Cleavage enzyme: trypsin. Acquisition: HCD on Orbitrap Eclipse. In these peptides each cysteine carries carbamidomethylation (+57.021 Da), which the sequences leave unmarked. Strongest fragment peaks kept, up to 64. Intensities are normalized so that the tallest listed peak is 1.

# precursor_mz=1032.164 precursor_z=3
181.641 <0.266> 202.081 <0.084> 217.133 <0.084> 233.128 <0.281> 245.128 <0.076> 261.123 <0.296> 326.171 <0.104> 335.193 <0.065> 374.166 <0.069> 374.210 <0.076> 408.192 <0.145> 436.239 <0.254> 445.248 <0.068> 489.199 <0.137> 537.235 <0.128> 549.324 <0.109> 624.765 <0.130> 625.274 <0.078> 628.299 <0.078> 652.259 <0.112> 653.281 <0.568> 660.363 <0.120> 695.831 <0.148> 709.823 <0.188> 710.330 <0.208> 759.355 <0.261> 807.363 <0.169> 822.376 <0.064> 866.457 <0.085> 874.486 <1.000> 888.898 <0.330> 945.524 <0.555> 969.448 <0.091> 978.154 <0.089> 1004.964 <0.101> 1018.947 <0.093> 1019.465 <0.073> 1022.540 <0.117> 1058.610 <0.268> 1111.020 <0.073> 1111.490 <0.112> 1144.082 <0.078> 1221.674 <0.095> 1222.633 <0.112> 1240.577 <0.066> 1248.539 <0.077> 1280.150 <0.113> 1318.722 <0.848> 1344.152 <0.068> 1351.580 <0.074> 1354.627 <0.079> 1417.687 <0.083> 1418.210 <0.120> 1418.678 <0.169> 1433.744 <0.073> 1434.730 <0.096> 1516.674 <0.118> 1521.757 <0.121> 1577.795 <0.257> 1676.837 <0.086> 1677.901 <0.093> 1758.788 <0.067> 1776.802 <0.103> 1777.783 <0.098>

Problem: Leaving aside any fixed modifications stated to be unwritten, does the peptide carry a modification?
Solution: No modification to report.

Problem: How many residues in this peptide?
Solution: Length: 29 residues.

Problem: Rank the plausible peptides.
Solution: YPFEDGVTMAHGIVGSDPYLAPEVITSTK (prob. 90%)

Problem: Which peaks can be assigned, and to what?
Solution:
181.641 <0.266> [unknown] 202.081 <0.084> [unknown] 217.133 <0.084> [int PF-28] 233.128 <0.281> [a2] 245.128 <0.076> [int PF] 261.123 <0.296> [b2] 326.171 <0.104> [int PEV] 335.193 <0.065> [y3] 374.166 <0.069> [unknown] 374.210 <0.076> [unknown] 408.192 <0.145> [b3] 436.239 <0.254> [y4] 445.248 <0.068> [unknown] 489.199 <0.137> [int PFED] 537.235 <0.128> [b4] 549.324 <0.109> [y5] 624.765 <0.130> [b11^2+] 625.274 <0.078> [unknown] 628.299 <0.078> [unknown] 652.259 <0.112> [b5] 653.281 <0.568> [b12^2+] 660.363 <0.120> [unknown] 695.831 <0.148> [unknown] 709.823 <0.188> [b13^2+] 710.330 <0.208> [b13^2+ M+1] 759.355 <0.261> [b14^2+] 807.363 <0.169> [unknown] 822.376 <0.064> [b16-18^2+] 866.457 <0.085> [unknown] 874.486 <1.000> [y8] 888.898 <0.330> [b17^2+] 945.524 <0.555> [y9] 969.448 <0.091> [unknown] 978.154 <0.089> [unknown] 1004.964 <0.101> [unknown] 1018.947 <0.093> [b19^2+] 1019.465 <0.073> [unknown] 1022.540 <0.117> [unknown] 1058.610 <0.268> [y10] 1111.020 <0.073> [b21^2+] 1111.490 <0.112> [b10] 1144.082 <0.078> [y22^2+] 1221.674 <0.095> [y11] 1222.633 <0.112> [unknown] 1240.577 <0.066> [unknown] 1248.539 <0.077> [b11] 1280.150 <0.113> [unknown] 1318.722 <0.848> [y12] 1344.152 <0.068> [y26^2+] 1351.580 <0.074> [unknown] 1354.627 <0.079> [unknown] 1417.687 <0.083> [y27^2+] 1418.210 <0.120> [unknown] 1418.678 <0.169> [unknown] 1433.744 <0.073> [y13] 1434.730 <0.096> [unknown] 1516.674 <0.118> [unknown] 1521.757 <0.121> [unknown] 1577.795 <0.257> [y15] 1676.837 <0.086> [unknown] 1677.901 <0.093> [unknown] 1758.788 <0.067> [b17-18] 1776.802 <0.103> [b17] 1777.783 <0.098> [unknown]

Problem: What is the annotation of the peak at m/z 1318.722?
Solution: That peak, m/z 1318.722, is y12: the last 12 residues (PYLAPEVITSTK), charge 1+.

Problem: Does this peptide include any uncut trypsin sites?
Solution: Missed sites: 0.

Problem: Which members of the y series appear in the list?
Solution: y3, y4, y5, y8, y9, y10, y11, y12, y13, y15, y22, y26 and y27.